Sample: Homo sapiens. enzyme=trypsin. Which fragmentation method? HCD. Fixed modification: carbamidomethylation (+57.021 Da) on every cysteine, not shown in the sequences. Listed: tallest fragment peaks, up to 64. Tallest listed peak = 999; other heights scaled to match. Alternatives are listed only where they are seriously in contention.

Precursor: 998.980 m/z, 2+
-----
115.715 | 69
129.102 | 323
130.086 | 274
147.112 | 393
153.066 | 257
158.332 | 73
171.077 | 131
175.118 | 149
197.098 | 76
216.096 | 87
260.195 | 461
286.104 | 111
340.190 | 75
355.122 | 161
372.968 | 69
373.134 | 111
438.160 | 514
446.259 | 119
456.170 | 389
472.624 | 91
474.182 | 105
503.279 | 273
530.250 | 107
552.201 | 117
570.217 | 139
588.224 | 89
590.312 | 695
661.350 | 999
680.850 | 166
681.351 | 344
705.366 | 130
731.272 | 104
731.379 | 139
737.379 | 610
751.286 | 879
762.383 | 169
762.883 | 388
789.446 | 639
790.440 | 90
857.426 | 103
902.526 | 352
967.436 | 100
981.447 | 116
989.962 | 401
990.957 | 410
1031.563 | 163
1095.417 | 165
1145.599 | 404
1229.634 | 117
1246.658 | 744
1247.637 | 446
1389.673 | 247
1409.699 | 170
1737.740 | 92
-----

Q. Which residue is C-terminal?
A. Lysine, symbol K.

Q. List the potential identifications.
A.
  (pyro)-QSSSTNYTNELKASGGEIK, 99%

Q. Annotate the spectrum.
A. y1-H2O (129.102); y1-NH3 (130.086); y1 (147.112); a2 (171.077); int(TN) (216.096); y2 (260.195); b3 (286.104); b4-H2O (355.122); b4 (373.134); y4 (446.259); b5-H2O (456.170); b5 (474.182); y5 (503.279); b6-H2O (570.217); b6 (588.224); y6 (590.312); y7 (661.350); y13 2+ (705.366); b7 (751.286); y14 2+ (762.383); y8 (789.446); y9 (902.526); prec-H2O 2+ (989.962); y10 (1031.563); b10 (1095.417); y11 (1145.599); y12-NH3 (1229.634); y12 (1246.658); y13 (1409.699); b17 (1737.740)

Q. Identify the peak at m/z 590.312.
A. The ion at m/z 590.312 is y6, corresponding to the last 6 residues (SGGEIK), charge 1+.

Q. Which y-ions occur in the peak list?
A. y1, y2, y4, y5, y6, y7, y8, y9, y10, y11, y12, y13 and y14.

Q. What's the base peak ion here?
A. At m/z 661.350: y7, corresponding to the last 7 residues (ASGGEIK), charge 1+.